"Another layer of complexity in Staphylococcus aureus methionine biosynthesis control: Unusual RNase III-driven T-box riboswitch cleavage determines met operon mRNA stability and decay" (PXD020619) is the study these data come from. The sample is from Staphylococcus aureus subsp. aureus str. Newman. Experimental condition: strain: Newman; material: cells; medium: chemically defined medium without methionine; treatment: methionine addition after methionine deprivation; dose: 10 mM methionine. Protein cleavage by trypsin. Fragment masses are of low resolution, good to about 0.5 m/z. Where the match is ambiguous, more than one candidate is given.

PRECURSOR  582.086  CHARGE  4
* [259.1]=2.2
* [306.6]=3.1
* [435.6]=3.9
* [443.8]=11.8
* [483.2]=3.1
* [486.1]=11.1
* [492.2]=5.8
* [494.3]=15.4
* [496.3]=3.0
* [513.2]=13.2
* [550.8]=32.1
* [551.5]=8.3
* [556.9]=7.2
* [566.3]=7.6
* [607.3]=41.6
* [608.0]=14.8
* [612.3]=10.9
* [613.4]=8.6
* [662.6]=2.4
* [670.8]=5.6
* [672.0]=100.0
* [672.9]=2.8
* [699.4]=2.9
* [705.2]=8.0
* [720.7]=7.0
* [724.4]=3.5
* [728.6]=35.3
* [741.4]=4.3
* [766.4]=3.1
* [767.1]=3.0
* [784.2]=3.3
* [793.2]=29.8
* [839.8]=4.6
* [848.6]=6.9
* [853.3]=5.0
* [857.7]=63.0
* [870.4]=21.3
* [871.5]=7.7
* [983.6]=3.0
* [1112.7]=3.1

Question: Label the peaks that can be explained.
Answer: {"y_8^2+": 443.8, "y_13^3+": 486.1, "y_9^2+": 494.3, "b_5-NH3": 496.3, "b_5": 513.2, "y_10^2+": 550.8, "b_10^2+": 556.9, "y_11^2+": 607.3, "b_6": 612.3, "y_12^2+": 672.0, "y_19^3+": 705.2, "b_7-NH3": 724.4, "y_13^2+": 728.6, "b_7": 741.4, "y_14^2+": 793.2, "y_15-H2O^2+": 848.6, "b_8-NH3": 853.3, "y_15^2+": 857.7, "b_8": 870.4, "b_8 iso1": 871.5, "b_9": 983.6, "b_10": 1112.7}

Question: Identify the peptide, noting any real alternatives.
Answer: VLDNAVEELELITGQK(+8.01)PLVTK(+8.01) 99%

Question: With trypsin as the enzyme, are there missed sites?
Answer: None.

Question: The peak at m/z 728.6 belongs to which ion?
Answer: Ion: y_13^2+. m/z: 728.6. Corresponds to the last 13 residues (LELITGQKPLVTK), charge 2+.

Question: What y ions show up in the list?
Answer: y8, y9, y10, y11, y12, y13, y14, y15 and y19.

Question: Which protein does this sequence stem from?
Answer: Large ribosomal subunit protein uL5 (rplE, A6QJ80), residues 49 to 69.